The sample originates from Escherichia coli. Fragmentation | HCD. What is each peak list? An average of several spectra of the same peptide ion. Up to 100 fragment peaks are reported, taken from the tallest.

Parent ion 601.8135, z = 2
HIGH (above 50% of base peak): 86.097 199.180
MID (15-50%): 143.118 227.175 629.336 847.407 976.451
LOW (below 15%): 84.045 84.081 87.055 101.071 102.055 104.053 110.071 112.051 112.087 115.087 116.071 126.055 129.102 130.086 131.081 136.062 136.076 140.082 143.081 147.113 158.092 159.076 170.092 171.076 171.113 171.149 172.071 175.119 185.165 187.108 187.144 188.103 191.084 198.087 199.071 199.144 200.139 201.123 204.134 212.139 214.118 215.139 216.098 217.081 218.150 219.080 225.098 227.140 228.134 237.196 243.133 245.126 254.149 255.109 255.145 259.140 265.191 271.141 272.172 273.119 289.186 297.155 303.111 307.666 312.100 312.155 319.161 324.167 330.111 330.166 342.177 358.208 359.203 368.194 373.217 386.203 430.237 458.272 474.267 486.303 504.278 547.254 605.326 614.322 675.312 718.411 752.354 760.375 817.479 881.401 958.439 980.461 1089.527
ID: LLESMGNVSPR 99%
Molecular formula: C50H87N15O17S; Share of listed intensity explained: 66%; Backbone bonds with an ion: 9 of 10; Residues whose order the peaks leave open: G6-N7
Explained peaks: 175.12 [y1], 272.17 [y2], 359.20 [y3], 458.27 [y4], 629.34 [y6], 760.38 [y7], 847.41 [y8], 976.45 [y9], 1089.53 [y10], 227.18 [b2], 158.09 [y1-NH3], 255.15 [y2-NH3], 342.18 [y3-NH3], 958.44 [y9-H2O], 199.18 [a2], 172.07 [GN internal], 187.11 [VS internal], 191.08 [SM-CO internal], 199.07 [ES-H2O internal], 214.12 [NV internal], 215.14 [LE-CO internal], 217.08 [ES internal], 219.08 [SM internal], 243.13 [LE internal], 271.14 [GNV internal], 303.11 [MGN internal], 312.16 [LES-H2O internal], 330.17 [LES internal], 84.05 [imm. E-H2O], 86.10 [imm. L/I], 87.06 [imm. N], 102.06 [imm. E], 104.05 [imm. M], 112.09 [imm. R-NH3]